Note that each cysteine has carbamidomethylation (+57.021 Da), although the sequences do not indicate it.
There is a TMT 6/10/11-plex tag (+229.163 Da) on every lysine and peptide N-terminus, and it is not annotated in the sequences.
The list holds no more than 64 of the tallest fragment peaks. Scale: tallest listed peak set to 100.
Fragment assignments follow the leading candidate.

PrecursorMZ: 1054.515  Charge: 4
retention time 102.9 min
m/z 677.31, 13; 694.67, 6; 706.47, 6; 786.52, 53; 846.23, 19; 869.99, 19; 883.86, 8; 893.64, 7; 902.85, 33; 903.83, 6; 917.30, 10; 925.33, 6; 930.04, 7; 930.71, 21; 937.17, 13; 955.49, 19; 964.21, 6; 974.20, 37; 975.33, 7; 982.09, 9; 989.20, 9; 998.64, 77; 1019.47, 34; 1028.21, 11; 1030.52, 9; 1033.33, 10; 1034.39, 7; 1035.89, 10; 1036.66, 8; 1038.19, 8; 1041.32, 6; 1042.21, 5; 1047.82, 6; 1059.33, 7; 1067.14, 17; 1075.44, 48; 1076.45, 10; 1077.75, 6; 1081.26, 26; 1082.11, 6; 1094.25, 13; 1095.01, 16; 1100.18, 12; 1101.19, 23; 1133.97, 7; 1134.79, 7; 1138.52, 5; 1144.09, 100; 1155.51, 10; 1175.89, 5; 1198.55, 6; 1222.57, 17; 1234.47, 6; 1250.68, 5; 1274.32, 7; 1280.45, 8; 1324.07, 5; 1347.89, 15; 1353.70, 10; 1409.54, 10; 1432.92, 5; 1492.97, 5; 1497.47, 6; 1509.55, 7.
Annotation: 786.52 -> y6; 917.30 -> y7 +M; 974.20 -> y8 +G; 1075.44 -> y9 +T; 1222.57 -> y10 +F; 1509.55 -> y13 +TGE; 677.31 -> b10 2+; 883.86 -> b13 2+ +FEH; 846.23 -> b20 3+; 869.99 -> b21 3+ +A; 902.85 -> b22 3+ +V; 1432.92 -> b24 2+ +TG; 1497.47 -> b25 2+ +E; 998.64 -> b25 3+; 1081.26 -> b27 3+ +FT; 1144.09 -> b29 3+ +GM; 1347.89 -> b34 3+; 1100.18 -> b17-H2O 2+ or b28 3+; 1353.70 -> b10 or b22 2+; 975.33 -> y8 isotope; 1076.45 -> y9 isotope
Likeliest peptide: ERPEISLPSDFEHTIHVGFDAVTGEFTGMPEQWAR [strong, 90%]
Modifications: only the fixed ones
Intensity explained: 57%
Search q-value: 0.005
Protein's organism: Mus musculus
Order not fixed by the main ion series: E1-D10, F11-H13, T14-D20, T23-G24, P30-A34

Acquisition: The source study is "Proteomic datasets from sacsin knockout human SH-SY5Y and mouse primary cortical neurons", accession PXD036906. The sample was obtained from Mus musculus. The digestion used trypsin. Fragmentation used: CID. Expect fragment mass errors of up to 0.5 m/z.